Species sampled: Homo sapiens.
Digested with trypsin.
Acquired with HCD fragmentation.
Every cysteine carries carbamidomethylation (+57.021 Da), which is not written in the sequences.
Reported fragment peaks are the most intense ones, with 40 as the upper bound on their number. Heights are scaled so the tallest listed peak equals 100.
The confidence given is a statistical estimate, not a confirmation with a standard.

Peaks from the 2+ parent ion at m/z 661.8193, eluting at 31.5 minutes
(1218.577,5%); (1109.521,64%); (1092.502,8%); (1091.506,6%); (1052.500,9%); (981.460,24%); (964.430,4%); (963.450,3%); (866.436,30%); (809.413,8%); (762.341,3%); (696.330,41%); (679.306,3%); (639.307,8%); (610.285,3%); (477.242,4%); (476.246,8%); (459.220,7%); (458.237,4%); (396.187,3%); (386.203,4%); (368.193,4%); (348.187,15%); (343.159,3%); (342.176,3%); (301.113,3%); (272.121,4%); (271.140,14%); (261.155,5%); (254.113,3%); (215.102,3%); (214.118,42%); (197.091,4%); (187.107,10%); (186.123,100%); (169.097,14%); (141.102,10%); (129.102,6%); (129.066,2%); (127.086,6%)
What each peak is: internal-GA = 129.07, y1-H2O = 129.10, a2 = 186.12, b2-NH3 = 197.09, b2 = 214.12, b3-NH3 = 254.11, y2 = 261.16, b3 = 271.14, internal-GAN[Deamidated]G = 301.11, b4 = 342.18, internal-VGAN[Deamidated] = 343.16, y3 = 348.19, y4-H2O = 458.24, y4-NH3 = 459.22, y4 = 476.25, b7-NH3 = 610.29, y5 = 639.31, y6-NH3 = 679.31, y6 = 696.33, y7 = 809.41, y8 = 866.44, y9-H2O = 963.45, y9-NH3 = 964.43, y9 = 981.46, y10 = 1052.50, y11-H2O = 1091.51, y11-NH3 = 1092.50, y11 = 1109.52
What it could be:
- NVGAN[Deamidated]GIGYQSNK, 0.99
Elemental formula: C55H87N17O21
Precursor mass error: -1.7 ppm
Matched intensity: 86%
Cleavages seen: 10 of 12
From protein: Chondroitin sulfate N-acetylgalactosaminyltransferase 2 (CSGALNACT2, Q8N6G5)
Residues: 101-113
Neutral mass: 1321.624 Da